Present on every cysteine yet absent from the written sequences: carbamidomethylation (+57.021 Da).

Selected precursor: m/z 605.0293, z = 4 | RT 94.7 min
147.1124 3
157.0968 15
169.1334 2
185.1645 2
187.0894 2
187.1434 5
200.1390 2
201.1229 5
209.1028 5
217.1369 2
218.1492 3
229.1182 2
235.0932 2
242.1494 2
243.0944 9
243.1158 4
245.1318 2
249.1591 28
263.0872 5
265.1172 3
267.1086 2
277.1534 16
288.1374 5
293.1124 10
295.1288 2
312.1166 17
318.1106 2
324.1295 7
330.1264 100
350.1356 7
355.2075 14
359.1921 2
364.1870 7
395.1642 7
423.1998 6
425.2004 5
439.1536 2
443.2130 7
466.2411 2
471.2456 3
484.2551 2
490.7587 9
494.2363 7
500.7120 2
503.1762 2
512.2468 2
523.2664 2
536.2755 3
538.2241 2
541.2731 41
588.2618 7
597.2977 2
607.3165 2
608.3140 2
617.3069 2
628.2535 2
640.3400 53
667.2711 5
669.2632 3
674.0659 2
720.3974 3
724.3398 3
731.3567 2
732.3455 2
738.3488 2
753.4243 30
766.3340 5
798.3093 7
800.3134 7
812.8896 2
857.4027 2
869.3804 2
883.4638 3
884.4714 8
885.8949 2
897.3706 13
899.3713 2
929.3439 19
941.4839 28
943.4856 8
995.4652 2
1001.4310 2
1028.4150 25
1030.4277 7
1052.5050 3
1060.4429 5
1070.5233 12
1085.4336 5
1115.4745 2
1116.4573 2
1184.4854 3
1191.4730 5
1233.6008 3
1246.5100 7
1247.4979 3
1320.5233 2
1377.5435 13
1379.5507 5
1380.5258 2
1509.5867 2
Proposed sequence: GVMMVEHGDEVYEGMIVGEHAK (confidence 99%)
Modified residues: none; Formula: C103H161N27O34S3; Monoisotopic mass: 2416.0861 Da; Precursor mass error: +0.8 ppm; Share of listed intensity explained: 39%; Cleavages seen: 16 of 21; Protein match: Large ribosomal subunit assembly factor BipA (typA, Q6MRF0); Residues: 509-530; Order taken from the database: G1-V2, M4-E6, H7-D9
Interpreted peaks:
y1	147.1124
b2	157.0968
y2-H2O	200.1390
y2-NH3	201.1229
y2	218.1492
b3	288.1374
internal EGM	318.1106
internal EHG	324.1295
internal YEG	350.1356
y3	355.2075
internal GEHA	395.1642
internal VEHG	423.1998
internal EHGD	439.1536
y4-H2O	466.2411
y9^2+	471.2456
y4	484.2551
y5-H2O	523.2664
y5	541.2731
y11^2+	617.3069
y6	640.3400
y13^2+	731.3567
y7	753.4243
b7-H2O	766.3340
y8	884.4714
y16^2+	885.8949
y9	941.4839
y10-H2O	1052.5050
y10	1070.5233
b10	1085.4336
b11	1184.4854
y11	1233.6008

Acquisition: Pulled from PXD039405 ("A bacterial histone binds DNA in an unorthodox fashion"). The sample: organism: Bdellovibrio bacteriovorus; material: cells; extract: whole cell extract; method: Q Exactive, HCD, 120 min gradient. Enzyme: trypsin. Fragmentation used: HCD.